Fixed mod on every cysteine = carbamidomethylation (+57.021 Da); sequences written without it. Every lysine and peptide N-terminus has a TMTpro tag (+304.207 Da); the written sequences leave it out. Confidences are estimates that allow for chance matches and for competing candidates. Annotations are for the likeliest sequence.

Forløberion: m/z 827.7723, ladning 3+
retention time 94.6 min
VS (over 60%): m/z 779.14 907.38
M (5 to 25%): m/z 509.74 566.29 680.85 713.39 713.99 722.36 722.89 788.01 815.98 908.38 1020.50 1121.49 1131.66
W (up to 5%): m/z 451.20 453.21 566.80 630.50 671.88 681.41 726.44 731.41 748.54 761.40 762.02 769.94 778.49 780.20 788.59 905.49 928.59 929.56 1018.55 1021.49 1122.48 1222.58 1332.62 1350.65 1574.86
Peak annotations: 451.20 y3; 907.38 y7; 1020.50 y8; 1121.49 y9; 1222.58 y10; 1350.65 y11; 905.49 b6; 453.21 b6++; 1018.55 b7; 509.74 b7++; 1131.66 b8; 566.29 b8++; 680.85 b10++; 731.41 b11++; 1574.86 b12; 788.01 b12++; 671.88 b10-H2O++; 722.36 b11-H2O++; 779.14 b12-H2O++; 908.38 y7 M+1; 1021.49 y8 M+1; 1122.48 y9 M+1
Match: ITAADELIQTTLPDDEYLR
ID confidence: 90%
Close rivals: none found
Precursor error: -0.8 ppm
Organism: Streptomyces formicae
Observed mass: 2480.295 Da
Stretches of unproven order: I1-E6, P13-E16, Y17-R19

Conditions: Sample organism: Streptomyces formicae. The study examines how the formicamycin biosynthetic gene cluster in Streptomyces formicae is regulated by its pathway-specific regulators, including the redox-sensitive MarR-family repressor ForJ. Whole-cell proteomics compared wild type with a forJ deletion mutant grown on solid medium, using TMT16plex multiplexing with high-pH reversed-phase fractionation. For digestion, trypsin was used. Which instrument and fragmentation? Orbitrap Eclipse and CID. Fragment m/z values are accurate only to about 0.5.